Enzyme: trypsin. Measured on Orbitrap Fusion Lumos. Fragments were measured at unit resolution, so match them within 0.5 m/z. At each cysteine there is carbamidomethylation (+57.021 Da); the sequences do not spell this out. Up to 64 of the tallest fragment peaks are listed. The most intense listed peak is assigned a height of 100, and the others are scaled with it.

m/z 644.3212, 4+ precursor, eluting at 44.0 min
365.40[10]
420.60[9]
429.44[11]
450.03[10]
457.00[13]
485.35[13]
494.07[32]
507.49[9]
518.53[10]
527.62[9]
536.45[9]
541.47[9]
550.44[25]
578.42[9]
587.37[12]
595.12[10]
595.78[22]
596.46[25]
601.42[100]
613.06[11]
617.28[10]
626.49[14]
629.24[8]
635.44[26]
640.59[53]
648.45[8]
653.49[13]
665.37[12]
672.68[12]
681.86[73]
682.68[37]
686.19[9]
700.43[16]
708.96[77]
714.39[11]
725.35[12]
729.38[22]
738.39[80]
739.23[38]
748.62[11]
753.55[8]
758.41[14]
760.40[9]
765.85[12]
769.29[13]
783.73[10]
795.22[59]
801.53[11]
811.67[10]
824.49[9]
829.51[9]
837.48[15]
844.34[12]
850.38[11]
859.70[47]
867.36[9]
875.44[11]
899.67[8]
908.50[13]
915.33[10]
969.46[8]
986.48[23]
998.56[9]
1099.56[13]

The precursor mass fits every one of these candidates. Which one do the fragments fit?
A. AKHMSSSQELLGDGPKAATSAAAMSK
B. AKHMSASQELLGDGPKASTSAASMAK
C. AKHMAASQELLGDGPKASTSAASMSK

Chosen: A (AKHMSSSQELLGDGPKAATSAAAMSK). The counts of b and y ions that match are 21 for A, 8 for B and 4 for C.

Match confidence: confident
Labelled peaks: 365.40 = b7++ or y3, 429.44 = b8++, 494.07 = b9++, 578.42 = y6, 595.78 = y13++, 635.44 = b12++, 653.49 = y14++, 665.37 = y7, 681.86 = y15++, 729.38 = b7, 738.39 = y16++, 795.22 = y17++, 837.48 = y9, 859.70 = y18++, 908.50 = y10, 969.46 = b9-NH3, 986.48 = b9, 1099.56 = b10